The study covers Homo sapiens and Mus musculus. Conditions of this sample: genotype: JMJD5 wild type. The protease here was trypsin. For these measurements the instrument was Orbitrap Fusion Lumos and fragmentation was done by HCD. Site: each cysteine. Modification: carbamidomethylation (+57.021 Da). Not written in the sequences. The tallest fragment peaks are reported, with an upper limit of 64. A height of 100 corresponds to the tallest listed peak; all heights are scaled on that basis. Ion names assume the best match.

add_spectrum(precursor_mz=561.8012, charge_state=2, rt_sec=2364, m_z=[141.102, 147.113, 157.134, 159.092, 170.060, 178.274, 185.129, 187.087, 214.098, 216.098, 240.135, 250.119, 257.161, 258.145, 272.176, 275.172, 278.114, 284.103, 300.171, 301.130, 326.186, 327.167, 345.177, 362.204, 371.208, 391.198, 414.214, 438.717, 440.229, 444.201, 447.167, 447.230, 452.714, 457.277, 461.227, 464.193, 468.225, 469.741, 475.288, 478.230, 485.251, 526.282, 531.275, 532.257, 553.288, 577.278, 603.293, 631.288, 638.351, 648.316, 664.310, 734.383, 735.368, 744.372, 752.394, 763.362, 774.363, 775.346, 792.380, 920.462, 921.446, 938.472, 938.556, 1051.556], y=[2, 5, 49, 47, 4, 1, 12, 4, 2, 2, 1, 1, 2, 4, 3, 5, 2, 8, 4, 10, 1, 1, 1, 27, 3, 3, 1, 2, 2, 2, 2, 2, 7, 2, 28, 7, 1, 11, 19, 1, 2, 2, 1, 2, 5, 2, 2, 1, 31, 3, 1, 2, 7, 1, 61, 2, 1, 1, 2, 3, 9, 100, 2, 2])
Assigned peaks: 147.113: y1 +K; 275.172: y2 +Q; 362.204: y3 +S; 475.288: y4 +L; 638.351: y5 +Y; 752.394: y6 +N; 938.472: y7 +W; 469.741: y7²⁺; 1051.556: y8 +L; 526.282: y8²⁺; 185.129: b2 +AL; 371.208: b3 +W; 485.251: b4 +N; 648.316: b5 +Y; 257.161: y2-H2O; 258.145: y2-NH3; 345.177: y3-NH3; 457.277: y4-H2O; 734.383: y6-H2O; 735.368: y6-NH3; 920.462: y7-H2O; 921.446: y7-NH3; 461.227: y7-NH3²⁺; 468.225: b4-NH3; 631.288: b5-NH3; 744.372: b6-NH3; 157.134: a2; 553.288: p-NH3²⁺; 216.098: int. SQ; 250.119: int. NY-CO; 272.176: int. LW-CO; 278.114: int. NY; 300.171: int. LW; 301.130: int. WN; 391.198: int. NYL; 414.214: int. LWN; 464.193: int. WNY; 478.230: int. NYLS; 577.278: int. LWNY; 159.092: immonium W
Potential peptides:
1. ALWNYLSQK 0.99
Calculated mass: 1121.5869 Da
Precursor error: +0.8 ppm
Matched intensity: 90%
Bond coverage: 8 of 8
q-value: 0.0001
Observed mass: 1121.588 Da
Order not fixed by the main ion series: none